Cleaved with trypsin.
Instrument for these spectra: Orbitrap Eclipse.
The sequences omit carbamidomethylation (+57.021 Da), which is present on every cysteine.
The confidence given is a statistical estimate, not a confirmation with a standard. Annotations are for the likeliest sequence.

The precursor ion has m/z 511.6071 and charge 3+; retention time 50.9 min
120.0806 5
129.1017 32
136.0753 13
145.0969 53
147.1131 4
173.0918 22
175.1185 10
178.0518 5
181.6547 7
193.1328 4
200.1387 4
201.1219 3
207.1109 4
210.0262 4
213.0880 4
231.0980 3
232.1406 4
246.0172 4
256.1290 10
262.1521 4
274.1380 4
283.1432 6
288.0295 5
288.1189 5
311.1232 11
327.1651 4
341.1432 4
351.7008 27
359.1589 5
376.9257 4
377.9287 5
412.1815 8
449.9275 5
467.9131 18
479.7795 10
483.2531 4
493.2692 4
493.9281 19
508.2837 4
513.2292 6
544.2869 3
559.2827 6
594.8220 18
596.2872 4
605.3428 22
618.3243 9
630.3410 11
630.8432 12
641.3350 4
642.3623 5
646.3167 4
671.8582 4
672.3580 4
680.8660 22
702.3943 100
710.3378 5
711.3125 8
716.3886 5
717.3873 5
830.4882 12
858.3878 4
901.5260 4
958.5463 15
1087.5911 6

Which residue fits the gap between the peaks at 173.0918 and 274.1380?
A gap of 101.0462 fits threonine (T), residue mass 101.0477.

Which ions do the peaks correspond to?
175.1185 is y(1) | 262.1521 is y(2) | 508.2837 is y(4) | 605.3428 is y(5) | 702.3943 is y(6) | 351.7008 is y(6)(2+) | 830.4882 is y(7) | 901.5260 is y(8) | 958.5463 is y(9) | 479.7795 is y(9)(2+) | 1087.5911 is y(10) | 594.8220 is y(11)(2+) | 630.3410 is y(12)(2+) | 680.8660 is y(13)(2+) | 716.3886 is y(14)(2+) | 173.0918 is b(2) | 274.1380 is b(3) | 671.8582 is y(13)-H2O(2+) | 672.3580 is y(13)-NH3(2+) | 256.1290 is b(3)-H2O | 327.1651 is b(4)-H2O | 145.0969 is a(2) | 200.1387 is AK internal | 213.0880 is TE-H2O internal | 231.0980 is TE internal | 288.1189 is TEG internal | 359.1589 is ATEG internal | 120.0806 is immonium F | 630.8432 is y(12)(2+) iso1

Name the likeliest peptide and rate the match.
TATATEGAKPPFVSR
Estimated confidence: 99%
Not ruled out: none